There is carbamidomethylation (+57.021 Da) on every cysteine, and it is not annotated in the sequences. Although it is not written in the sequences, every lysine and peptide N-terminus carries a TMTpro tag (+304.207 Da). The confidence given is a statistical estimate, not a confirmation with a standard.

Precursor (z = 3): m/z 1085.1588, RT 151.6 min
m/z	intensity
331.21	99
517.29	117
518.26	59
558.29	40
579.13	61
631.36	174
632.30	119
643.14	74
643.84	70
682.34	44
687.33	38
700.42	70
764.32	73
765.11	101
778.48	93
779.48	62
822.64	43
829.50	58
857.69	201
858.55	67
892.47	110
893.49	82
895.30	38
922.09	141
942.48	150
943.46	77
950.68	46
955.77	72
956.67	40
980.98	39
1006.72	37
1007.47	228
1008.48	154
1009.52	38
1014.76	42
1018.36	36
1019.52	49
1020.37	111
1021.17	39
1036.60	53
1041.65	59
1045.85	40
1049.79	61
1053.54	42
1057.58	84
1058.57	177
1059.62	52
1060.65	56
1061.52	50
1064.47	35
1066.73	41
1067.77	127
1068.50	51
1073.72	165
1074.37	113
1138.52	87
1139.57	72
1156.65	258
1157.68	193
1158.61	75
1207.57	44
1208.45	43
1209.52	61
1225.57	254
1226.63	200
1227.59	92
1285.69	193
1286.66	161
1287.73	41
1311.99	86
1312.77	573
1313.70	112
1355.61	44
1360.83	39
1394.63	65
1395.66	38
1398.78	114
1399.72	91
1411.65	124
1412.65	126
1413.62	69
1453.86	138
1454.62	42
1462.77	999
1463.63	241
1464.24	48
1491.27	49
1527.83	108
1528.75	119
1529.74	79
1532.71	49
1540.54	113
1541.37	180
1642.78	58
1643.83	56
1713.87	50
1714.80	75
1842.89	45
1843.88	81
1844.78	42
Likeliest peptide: DFDFLDVELEDAEGESMDNFNWGVR - 0.99
Calculated mass: 3252.4518 Da; Mass error: +0.8 ppm; Explained intensity: 42%; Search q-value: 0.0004; Organism: Homo sapiens; Measured neutral mass: 3252.455 Da; Order taken from the database: D1-D3, V7-E8, G23-R25
What each peak is:
| m/z | ion |
|---|---|
| 1156.65 | b7 or y20²⁺ |
| 1225.57 | y10 |
| 1007.47 | y8 |
| 857.69 | b12²⁺ |
| 1226.63 | y10 iso1 |
| 1285.69 | b8 |
| 1058.57 | b16²⁺ |
| 631.36 | y5 |
| 1008.48 | y8 iso1 |
| 942.48 | b5 |
| 922.09 | b13²⁺ |
| 1412.65 | y12 iso1 |
| 1411.65 | y12 |
| 1528.75 | b10 iso1 |
| 517.29 | y4 |
| 1398.78 | b9 |
| 1540.54 | b24²⁺ or y13 |
| 892.47 | y7 |
| 1527.83 | b10 |
| 331.21 | y3 |
| 778.48 | y6 |
| 1399.72 | b9 iso1 |
| 1138.52 | y9 |
| 1311.99 | b20²⁺ |
| 1057.58 | b6 |
| 943.46 | b5 iso1 |
| 1139.57 | y9 iso1 |
| 1394.63 | y12-NH3 |
| 1642.78 | b11 |
| 829.50 | b4 |
| 1643.83 | b11 iso1 |
| 1713.87 | b12 |
| 950.68 | b14²⁺ |
| 1842.89 | b13 |
| 682.34 | b3 |
| 1207.57 | y10-H2O |
| 1395.66 | y12-NH3 iso1 |

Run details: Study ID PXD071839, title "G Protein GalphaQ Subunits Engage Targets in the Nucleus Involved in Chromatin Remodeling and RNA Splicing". Source organism: Homo sapiens. Recorded for this sample: strain: HEK293A; material: cells; extract: streptavidin pulldown of biotinylated proteins; multiplexed conditions: Galphaq(Q209L)-TurboID, Galphaq(wild type)-TurboID, TurboID-CaaX control. Proteins were proteolysed with trypsin. MS/MS on Orbitrap Fusion, fragmentation by CID. Fragment masses are of low resolution, good to about 0.5 m/z.